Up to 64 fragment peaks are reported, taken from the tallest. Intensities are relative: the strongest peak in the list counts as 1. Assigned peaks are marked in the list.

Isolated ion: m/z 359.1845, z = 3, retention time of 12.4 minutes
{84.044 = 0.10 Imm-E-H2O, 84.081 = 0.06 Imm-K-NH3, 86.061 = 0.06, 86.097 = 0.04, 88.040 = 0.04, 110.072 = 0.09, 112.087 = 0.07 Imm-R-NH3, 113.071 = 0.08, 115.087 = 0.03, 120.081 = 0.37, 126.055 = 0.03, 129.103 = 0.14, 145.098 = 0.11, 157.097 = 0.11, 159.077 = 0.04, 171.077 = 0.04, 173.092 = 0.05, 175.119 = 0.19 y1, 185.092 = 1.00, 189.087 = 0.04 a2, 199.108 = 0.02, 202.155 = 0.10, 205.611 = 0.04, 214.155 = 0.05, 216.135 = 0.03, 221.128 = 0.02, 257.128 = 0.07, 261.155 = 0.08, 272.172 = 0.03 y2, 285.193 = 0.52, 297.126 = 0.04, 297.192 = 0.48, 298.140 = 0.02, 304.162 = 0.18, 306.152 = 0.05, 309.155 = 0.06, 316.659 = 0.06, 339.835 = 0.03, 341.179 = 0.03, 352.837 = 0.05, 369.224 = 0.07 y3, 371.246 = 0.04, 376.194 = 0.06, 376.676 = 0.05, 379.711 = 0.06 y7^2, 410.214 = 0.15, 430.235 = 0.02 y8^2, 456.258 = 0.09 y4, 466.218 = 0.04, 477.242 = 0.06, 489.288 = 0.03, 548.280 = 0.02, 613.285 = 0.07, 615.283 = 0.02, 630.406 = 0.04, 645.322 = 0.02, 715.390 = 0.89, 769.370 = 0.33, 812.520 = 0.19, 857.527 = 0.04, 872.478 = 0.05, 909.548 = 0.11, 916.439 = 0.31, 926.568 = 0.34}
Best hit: ESTSSKSPPR
Estimated confidence: 0.90
Molecular formula: C43H74N14O18; Precursor error: +1.0 ppm; Matched intensity: 9%; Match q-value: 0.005; Organism: Homo sapiens; Neutral mass: 1074.532 Da

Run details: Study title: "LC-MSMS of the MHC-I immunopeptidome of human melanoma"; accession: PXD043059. Species sampled: Homo sapiens. Experimental condition: extract: MHC class I immunoprecipitated peptides. Measurement was carried out with no protease digestion. The spectra were recorded on orbitrap.